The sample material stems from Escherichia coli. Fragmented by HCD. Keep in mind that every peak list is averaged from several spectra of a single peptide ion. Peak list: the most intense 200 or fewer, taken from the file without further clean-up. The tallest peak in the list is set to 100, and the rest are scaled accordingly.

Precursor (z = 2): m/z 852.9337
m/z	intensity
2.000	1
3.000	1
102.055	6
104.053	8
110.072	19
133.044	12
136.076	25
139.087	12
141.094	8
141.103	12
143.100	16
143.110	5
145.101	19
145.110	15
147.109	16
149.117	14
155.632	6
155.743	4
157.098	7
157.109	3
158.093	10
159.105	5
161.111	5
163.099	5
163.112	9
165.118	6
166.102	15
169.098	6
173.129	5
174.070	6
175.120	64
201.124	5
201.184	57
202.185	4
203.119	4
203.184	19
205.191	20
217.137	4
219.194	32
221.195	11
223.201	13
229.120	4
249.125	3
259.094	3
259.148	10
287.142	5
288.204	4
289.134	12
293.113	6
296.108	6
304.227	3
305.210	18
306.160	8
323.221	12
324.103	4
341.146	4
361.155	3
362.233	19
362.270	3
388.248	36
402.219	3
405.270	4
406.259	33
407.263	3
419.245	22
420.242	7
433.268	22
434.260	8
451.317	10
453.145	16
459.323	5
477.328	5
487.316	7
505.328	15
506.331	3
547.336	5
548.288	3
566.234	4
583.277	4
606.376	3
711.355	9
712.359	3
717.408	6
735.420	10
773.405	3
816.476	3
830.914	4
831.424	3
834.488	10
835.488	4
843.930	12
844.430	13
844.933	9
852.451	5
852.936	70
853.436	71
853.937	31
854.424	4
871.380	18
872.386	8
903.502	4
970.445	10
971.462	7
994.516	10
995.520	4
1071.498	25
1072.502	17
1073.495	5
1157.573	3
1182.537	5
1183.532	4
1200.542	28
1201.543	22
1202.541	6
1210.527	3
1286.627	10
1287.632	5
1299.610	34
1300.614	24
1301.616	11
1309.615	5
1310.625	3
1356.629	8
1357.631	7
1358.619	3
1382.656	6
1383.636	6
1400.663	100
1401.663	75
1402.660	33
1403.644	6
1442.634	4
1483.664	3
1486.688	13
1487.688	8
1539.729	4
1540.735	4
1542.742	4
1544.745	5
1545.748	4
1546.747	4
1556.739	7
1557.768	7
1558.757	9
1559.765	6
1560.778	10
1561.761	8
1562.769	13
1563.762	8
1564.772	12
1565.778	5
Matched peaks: 102.055 Imm-E; 104.053 Imm-M; 133.044 Imm-C(cam); 136.076 Imm-Y; 157.109 y1-H2O; 158.093 y1-NH3; 175.120 y1; 289.134 y2-NH3; 305.210 whole tag; 306.160 y2; 361.155 int TVC[+57.0215]; 402.219 y3-NH3; 406.259 b1; 407.263 b1 13C; 419.245 y3; 420.242 y3 13C; 453.145 int C[+57.0215]YE; 487.316 b2-H2O; 505.328 b2; 506.331 b2 13C; 548.288 y4; 566.234 int C[+57.0215]YEI; 606.376 a3; 711.355 y5; 712.359 y5 13C; 717.408 b4-H2O; 735.420 b4; 816.476 b5-H2O; 834.488 b5; 835.488 b5 13C; 843.930 prec-H2O^2; 844.430 prec-H2O^2 13C; 844.933 prec-H2O^2 13C2; 852.936 prec^2; 853.436 prec^2 13C; 853.937 prec^2 13C2; 854.424 prec^2 13C3; 871.380 y6; 872.386 y6 13C; 970.445 y7; 971.462 y7 13C; 994.516 b6; 995.520 b6 13C; 1071.498 y8; 1072.502 y8 13C; 1073.495 y8 13C2; 1157.573 b7; 1182.537 y9-H2O; 1183.532 y9-H2O 13C; 1200.542 y9; 1201.543 y9 13C; 1202.541 y9 13C2; 1286.627 b8; 1287.632 b8 13C; 1299.610 y10; 1300.614 y10 13C; 1301.616 y10 13C2
Best hit: [+304.2054]-TVETVC[+57.0215]YEIMR
Posterior probability: 99%
Modified residues: an iTRAQ 8-plex tag on the N-terminus and carbamidomethylation on C6; Elemental formula: C66[13C]7H121N18[15N]O23S2; Intensity explained: 45%; Cleavages seen: 10 of 10; Protein: Ribonuclease G (rng, P0A9J0); Taxon: Escherichia coli; Stretches of unproven order: none